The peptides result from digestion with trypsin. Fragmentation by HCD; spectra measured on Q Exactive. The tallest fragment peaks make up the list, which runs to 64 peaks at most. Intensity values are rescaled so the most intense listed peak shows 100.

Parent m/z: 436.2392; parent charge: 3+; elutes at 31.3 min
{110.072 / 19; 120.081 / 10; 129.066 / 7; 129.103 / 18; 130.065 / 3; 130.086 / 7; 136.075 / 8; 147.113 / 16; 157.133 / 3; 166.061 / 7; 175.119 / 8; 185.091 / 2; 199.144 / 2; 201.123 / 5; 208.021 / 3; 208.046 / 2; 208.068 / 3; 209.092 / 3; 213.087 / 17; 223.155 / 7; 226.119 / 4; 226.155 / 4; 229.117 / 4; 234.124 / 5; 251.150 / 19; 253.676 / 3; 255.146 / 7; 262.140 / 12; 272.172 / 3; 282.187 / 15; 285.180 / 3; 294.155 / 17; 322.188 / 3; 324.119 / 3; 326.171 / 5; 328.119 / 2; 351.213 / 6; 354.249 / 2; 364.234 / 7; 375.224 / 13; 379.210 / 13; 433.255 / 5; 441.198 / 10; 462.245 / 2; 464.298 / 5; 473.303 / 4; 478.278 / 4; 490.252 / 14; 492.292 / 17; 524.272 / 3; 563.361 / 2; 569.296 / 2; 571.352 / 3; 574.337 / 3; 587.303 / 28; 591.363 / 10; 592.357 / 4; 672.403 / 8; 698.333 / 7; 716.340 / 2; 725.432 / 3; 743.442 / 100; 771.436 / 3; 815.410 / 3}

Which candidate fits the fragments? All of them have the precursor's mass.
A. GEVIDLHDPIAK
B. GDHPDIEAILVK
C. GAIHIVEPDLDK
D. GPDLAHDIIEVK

C, GAIHIVEPDLDK. Matched b and y ions: 1 for A, 1 for B, 12 for C and 2 for D.

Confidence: almost certain, 99%
Explained peaks: [(110.072, "Imm-H"), (129.066, "b2"), (129.103, "y1-H2O"), (130.086, "y1-NH3"), (147.113, "y1"), (262.140, "y2"), (294.155, "y5++"), (322.188, "int(AIH)"), (326.171, "int(VEP)"), (351.213, "a4"), (364.234, "int(IHI)"), (375.224, "y3"), (379.210, "b4"), (441.198, "int(VEPD)"), (464.298, "a5"), (490.252, "y4"), (492.292, "b5"), (524.272, "y9-H2O++"), (569.296, "y5-H2O"), (587.303, "y5"), (591.363, "b6"), (698.333, "y6-H2O"), (716.340, "y6"), (815.410, "y7")]